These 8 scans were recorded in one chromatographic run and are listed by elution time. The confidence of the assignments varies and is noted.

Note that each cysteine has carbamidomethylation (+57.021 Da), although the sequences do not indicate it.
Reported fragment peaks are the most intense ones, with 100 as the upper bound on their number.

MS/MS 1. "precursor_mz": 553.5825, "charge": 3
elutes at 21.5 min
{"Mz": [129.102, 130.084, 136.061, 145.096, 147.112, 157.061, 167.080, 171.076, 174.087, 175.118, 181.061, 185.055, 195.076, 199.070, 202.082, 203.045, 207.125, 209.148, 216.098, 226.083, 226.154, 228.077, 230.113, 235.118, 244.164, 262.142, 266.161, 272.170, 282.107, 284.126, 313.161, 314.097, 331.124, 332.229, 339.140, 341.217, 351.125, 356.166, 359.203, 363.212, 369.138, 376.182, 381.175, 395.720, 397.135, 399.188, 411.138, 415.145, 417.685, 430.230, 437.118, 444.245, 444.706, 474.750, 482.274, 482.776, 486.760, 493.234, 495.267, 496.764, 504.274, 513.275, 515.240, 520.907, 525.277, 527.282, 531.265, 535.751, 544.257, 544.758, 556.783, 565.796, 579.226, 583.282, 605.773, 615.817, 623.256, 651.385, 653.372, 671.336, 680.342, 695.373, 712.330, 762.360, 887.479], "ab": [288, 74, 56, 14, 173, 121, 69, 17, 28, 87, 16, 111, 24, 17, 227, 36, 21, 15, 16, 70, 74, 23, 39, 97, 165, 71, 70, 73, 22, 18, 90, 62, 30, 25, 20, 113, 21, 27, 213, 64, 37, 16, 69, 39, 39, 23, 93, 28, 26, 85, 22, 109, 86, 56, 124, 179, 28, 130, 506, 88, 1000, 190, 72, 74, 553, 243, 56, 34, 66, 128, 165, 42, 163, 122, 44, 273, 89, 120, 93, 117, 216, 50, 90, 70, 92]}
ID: SNETQNPHKPS(+79.97)PSR
Estimated confidence: 0.98
Mods: phosphorylation on S11; Chemical formula: C64H104N23O27P; Monoisotopic mass: 1657.7210 Da; Explained intensity: 30%; Bond coverage: 8 of 13; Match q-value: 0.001; Species: Homo sapiens; Measured neutral mass: 1657.726 Da
What each peak is: 525.277 -> y5-H3PO4 | 615.817 -> y11-H3PO4 2+ | 202.082 -> b2 | 680.342 -> y12-H3PO4 2+ | 359.203 -> y3 | 493.234 -> y8 2+ | 185.055 -> b2-NH3 | 444.245 -> y8-H3PO4 2+ | 653.372 -> y6-H3PO4 | 887.479 -> y8-H3PO4 | 623.256 -> y5 | 175.118 -> y1 | 444.706 -> y7 2+ | 363.212 -> internal PHK | 314.097 -> b3-NH3 | 605.773 -> y10-NH3 2+ | 395.720 -> y7-H3PO4 2+ | 331.124 -> b3 | 174.087 -> a2 | 415.145 -> b4-NH3 | 376.182 -> y6 2+

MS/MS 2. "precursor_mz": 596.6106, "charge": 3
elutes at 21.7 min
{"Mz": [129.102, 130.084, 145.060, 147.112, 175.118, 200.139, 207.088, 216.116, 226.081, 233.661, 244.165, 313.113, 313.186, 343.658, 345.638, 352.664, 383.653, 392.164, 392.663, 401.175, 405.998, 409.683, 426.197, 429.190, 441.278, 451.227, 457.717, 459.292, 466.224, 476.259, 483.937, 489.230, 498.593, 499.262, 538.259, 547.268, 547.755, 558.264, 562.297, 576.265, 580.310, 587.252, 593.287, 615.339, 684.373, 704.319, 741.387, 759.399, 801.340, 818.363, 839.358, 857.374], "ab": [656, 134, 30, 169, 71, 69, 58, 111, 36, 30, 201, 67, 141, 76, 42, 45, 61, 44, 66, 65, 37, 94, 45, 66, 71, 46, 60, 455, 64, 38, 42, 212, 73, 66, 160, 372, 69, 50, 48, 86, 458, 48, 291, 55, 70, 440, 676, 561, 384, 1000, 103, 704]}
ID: KSTGDSQNLGSSS(+79.97)PSKK
Estimated confidence: 0.85
Not ruled out: KSTGDSQNLGSS(+79.97)SPSKK (confidence 0.10)
These differ only in where the modification sits.
Mods: phosphorylation on S13; Chemical formula: C68H119N22O32P; Monoisotopic mass: 1786.8098 Da; Explained intensity: 64%; Bond coverage: 8 of 16; Species: Homo sapiens; Measured neutral mass: 1786.810 Da
What each peak is (first sequence): 818.363 -> b8 | 857.374 -> y8 | 129.102 -> y1-H2O | 759.399 -> y8-H3PO4 | 459.292 -> y4 | 704.319 -> b7 | 801.340 -> b8-NH3 | 489.230 -> b5 | 147.112 -> y1 | 538.259 -> b11 2+ | 313.186 -> internal PSK | 130.084 -> y1-NH3 | 839.358 -> y8-H2O | 409.683 -> b8 2+ | 576.265 -> b6 | 343.658 -> b7-H2O 2+ | 441.278 -> y4-H2O | 429.190 -> y8 2+ | 401.175 -> b8-NH3 2+ | 466.224 -> b9 2+ | 457.717 -> b9-NH3 2+ | 615.339 -> y6-H3PO4 | 352.664 -> b7 2+ | 392.164 -> y7-NH3 2+ | 145.060 -> internal GS

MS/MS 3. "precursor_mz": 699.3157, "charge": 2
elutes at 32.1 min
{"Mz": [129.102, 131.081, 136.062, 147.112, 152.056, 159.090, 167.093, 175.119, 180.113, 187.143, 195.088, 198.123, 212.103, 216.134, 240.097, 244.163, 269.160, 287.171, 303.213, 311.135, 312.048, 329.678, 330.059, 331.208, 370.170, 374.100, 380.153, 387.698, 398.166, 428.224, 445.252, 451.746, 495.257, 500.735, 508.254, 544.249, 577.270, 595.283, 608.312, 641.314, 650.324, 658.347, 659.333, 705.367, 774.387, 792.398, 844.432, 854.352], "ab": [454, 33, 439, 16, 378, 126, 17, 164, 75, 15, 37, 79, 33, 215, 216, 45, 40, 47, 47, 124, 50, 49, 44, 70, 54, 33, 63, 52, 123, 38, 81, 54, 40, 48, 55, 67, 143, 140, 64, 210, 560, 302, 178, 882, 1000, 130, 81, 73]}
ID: (-17.03)-QQASKS(+79.97)PYNGVR
Estimated confidence: 0.99
Mods: cyclisation to pyroglutamate on the N-terminus and phosphorylation on S6; Chemical formula: C56H89N18O22P; Monoisotopic mass: 1396.6136 Da; Explained intensity: 60%; Bond coverage: 8 of 11; Species: Homo sapiens; Measured neutral mass: 1396.617 Da
What each peak is: 774.387 -> y7-H3PO4 | 705.367 -> y6 | 650.324 -> p-H3PO4 2+ | 240.097 -> b2 | 216.134 -> internal SK | 175.119 -> y1 | 595.283 -> b6-H3PO4 | 311.135 -> b3 | 398.166 -> b4 | 445.252 -> y4 | 198.123 -> internal SK-H2O | 854.352 -> y7-H2O | 331.208 -> y3 | 544.249 -> y9 2+ | 608.312 -> y5 | 380.153 -> b4-H2O | 508.254 -> b5-H2O | 451.746 -> y8-H3PO4 2+ | 370.170 -> a4 | 387.698 -> y7-H3PO4 2+ | 500.735 -> y8 2+ | 287.171 -> internal ASK | 269.160 -> internal ASK-H2O | 495.257 -> y9-H3PO4 2+ | 428.224 -> y4-NH3 | 212.103 -> a2

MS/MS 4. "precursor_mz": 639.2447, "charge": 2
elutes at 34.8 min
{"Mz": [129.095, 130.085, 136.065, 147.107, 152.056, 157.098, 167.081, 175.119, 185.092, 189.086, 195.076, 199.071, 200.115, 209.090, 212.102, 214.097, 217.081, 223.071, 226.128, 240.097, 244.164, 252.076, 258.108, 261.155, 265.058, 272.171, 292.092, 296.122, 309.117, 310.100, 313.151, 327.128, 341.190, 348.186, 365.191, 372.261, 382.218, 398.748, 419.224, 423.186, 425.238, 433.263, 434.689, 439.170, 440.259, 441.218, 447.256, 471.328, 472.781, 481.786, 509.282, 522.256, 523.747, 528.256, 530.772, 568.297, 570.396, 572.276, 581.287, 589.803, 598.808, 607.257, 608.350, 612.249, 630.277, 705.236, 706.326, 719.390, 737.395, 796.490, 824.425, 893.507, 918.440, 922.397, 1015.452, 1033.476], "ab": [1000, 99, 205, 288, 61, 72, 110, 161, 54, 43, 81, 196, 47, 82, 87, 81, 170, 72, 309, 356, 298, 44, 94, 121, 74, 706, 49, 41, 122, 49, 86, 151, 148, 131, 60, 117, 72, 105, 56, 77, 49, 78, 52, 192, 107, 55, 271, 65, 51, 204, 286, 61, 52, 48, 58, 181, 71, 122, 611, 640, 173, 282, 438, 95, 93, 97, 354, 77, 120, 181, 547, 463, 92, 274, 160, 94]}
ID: EQSEVS(+79.97)VS(+79.97)PR
Estimated confidence: 0.99
Mods: phosphorylation on S6 and phosphorylation on S8; Chemical formula: C45H78N14O25P2; Monoisotopic mass: 1276.4738 Da; Explained intensity: 23%; Bond coverage: 5 of 9; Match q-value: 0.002; Species: Homo sapiens; Measured neutral mass: 1276.475 Da
What each peak is: 272.171 -> y2 | 240.097 -> b2-H2O | 706.326 -> y6-H3PO4 | 607.257 -> y5-H3PO4 | 922.397 -> y8-H3PO4 | 439.170 -> y3 | 175.119 -> y1 | 327.128 -> b3-H2O | 341.190 -> y3-H3PO4 | 440.259 -> y4-H3PO4 | 705.236 -> y5 | 258.108 -> b2

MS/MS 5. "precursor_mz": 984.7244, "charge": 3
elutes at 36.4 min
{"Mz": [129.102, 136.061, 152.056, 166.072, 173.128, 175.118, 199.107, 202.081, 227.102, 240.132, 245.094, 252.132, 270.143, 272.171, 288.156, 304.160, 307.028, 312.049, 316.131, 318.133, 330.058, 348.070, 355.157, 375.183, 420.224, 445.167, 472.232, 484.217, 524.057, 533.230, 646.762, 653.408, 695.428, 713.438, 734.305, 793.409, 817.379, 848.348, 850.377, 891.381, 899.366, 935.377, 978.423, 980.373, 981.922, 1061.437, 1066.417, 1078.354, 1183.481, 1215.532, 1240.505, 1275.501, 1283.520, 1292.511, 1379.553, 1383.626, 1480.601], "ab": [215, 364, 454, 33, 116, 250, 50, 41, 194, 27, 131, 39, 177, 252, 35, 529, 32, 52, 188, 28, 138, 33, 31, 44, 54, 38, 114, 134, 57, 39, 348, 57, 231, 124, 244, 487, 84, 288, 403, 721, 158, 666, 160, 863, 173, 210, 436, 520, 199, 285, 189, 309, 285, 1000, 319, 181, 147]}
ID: SSLSNNECGS(+79.97)LDKTSPEMSNSNNDER
Estimated confidence: 0.90
Mods: phosphorylation on S10; Chemical formula: C109H179N36O54PS2; Monoisotopic mass: 2951.1546 Da; Explained intensity: 44%; Bond coverage: 12 of 25; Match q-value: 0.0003; Species: Homo sapiens; Measured neutral mass: 2951.151 Da
What each peak is: 1292.511 -> y11 | 935.377 -> y8 | 304.160 -> y2 | 1066.417 -> y9 | 646.762 -> y11 2+ | 1379.553 -> y12 | 1275.501 -> y11-NH3 | 848.348 -> y7 | 175.118 -> y1 | 734.305 -> y6 | 1183.481 -> y21-H3PO4 2+ | 227.102 -> internal PE | 1240.505 -> y22-H3PO4 2+ | 270.143 -> b3-H2O | 981.922 -> y18-H3PO4 2+ | 1480.601 -> y13 | 199.107 -> internal PE-CO | 375.183 -> b4 | 202.081 -> internal SN | 533.230 -> y4 | 445.167 -> internal SNNE | 288.156 -> b3

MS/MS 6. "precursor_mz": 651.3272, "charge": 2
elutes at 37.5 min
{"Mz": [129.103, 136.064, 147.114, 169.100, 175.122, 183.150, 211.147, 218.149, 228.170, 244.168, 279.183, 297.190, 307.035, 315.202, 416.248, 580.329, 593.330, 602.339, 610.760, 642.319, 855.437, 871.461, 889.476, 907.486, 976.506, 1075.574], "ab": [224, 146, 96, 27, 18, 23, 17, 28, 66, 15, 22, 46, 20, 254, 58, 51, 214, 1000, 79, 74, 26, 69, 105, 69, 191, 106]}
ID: KVS(+79.97)LNTYTPAK
Estimated confidence: 0.99
Mods: phosphorylation on S3; Chemical formula: C55H93N14O20P; Monoisotopic mass: 1300.6428 Da; Explained intensity: 76%; Bond coverage: 6 of 10; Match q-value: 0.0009; Species: Homo sapiens; Measured neutral mass: 1300.640 Da
What each peak is: 602.339 -> p-H3PO4 2+ | 315.202 -> y3 | 129.103 -> y1-H2O | 976.506 -> y9-H3PO4 | 1075.574 -> y10-H3PO4 | 889.476 -> b8-H3PO4 | 147.114 -> y1 | 642.319 -> p-H2O 2+ | 907.486 -> y8 | 228.170 -> b2 | 416.248 -> y4 | 297.190 -> b3-H3PO4 | 218.149 -> y2

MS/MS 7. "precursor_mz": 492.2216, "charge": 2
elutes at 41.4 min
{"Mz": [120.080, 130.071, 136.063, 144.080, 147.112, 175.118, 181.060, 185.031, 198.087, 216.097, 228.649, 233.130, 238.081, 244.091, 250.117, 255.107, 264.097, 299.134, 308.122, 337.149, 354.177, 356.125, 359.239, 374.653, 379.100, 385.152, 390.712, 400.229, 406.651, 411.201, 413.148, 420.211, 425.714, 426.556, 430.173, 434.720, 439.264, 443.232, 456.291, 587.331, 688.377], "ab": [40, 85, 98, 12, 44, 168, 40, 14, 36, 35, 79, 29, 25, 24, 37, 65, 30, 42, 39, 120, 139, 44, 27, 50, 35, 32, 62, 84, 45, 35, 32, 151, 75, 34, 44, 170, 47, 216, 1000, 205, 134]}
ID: S(+79.97)QTMPALR
Estimated confidence: 0.99
Mods: phosphorylation on S1; Chemical formula: C37H67N12O15PS; Monoisotopic mass: 982.4307 Da; Explained intensity: 55%; Bond coverage: 5 of 7; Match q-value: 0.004; Species: Homo sapiens; Measured neutral mass: 982.429 Da
What each peak is: 456.291 -> y4 | 443.232 -> p-H3PO4 2+ | 587.331 -> y5 | 175.118 -> y1 | 688.377 -> y6 | 228.649 -> y4 2+ | 439.264 -> y4-NH3 | 430.173 -> b4-H3PO4 | 299.134 -> b3-H3PO4 | 198.087 -> b2-H3PO4 | 379.100 -> b3-H2O | 359.239 -> y3

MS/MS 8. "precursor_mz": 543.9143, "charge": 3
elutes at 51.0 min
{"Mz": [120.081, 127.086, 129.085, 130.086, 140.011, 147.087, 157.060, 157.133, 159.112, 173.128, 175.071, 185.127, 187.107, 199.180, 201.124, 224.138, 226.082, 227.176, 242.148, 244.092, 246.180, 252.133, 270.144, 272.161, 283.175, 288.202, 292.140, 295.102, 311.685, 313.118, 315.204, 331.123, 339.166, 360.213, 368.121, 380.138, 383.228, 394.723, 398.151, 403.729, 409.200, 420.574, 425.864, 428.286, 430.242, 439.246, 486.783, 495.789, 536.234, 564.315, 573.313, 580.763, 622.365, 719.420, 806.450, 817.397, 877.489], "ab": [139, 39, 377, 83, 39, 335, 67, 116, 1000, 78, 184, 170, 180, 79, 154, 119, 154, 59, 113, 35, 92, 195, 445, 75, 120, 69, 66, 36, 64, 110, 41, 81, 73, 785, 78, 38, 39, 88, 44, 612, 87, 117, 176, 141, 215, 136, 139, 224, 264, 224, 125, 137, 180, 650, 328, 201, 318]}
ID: SSSS(+79.97)LLASPGHIS(+79.97)VK
Estimated confidence: 0.35
Not ruled out: SSS(+79.97)SLLASPGHIS(+79.97)VK (confidence 0.30); S(+79.97)SSSLLASPGHIS(+79.97)VK (confidence 0.20); SS(+79.97)SSLLASPGHIS(+79.97)VK (confidence 0.15)
These differ only in where the modification sits.
Species: Homo sapiens; Measured neutral mass: 1628.721 Da
What each peak is (first sequence): 360.213 -> y7-H3PO4 2+ | 719.420 -> y7-H3PO4 | 403.729 -> y8-H3PO4 2+ | 806.450 -> y8-H3PO4 | 877.489 -> y9-H3PO4 | 495.789 -> y10-H3PO4 2+ | 817.397 -> y7 | 175.071 -> b2 | 622.365 -> y6-H3PO4 | 185.127 -> internal LA | 428.286 -> y4-H3PO4 | 439.246 -> y9-H3PO4 2+ | 283.175 -> y5-H3PO4 2+ | 157.133 -> internal LA-CO | 246.180 -> y2 | 409.200 -> y7 2+ | 130.086 -> y1-NH3 | 331.123 -> b4-H3PO4 | 199.180 -> internal LL-CO | 368.121 -> internal SS(+79.97)L | 272.161 -> internal LAS | 157.060 -> b2-H2O | 292.140 -> internal PGH | 311.685 -> y6-H3PO4 2+ | 227.176 -> internal LL | 315.204 -> y3-H3PO4 | 244.092 -> b3-H2O

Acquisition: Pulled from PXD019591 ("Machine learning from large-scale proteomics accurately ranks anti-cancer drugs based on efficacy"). The sample comes from Homo sapiens. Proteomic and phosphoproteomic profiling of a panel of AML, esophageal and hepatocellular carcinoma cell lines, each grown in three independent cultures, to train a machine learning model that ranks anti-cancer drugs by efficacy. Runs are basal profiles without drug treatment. Recorded for this sample: material: cancer cell line. Digested with trypsin. Acquisition was done on Q Exactive Plus.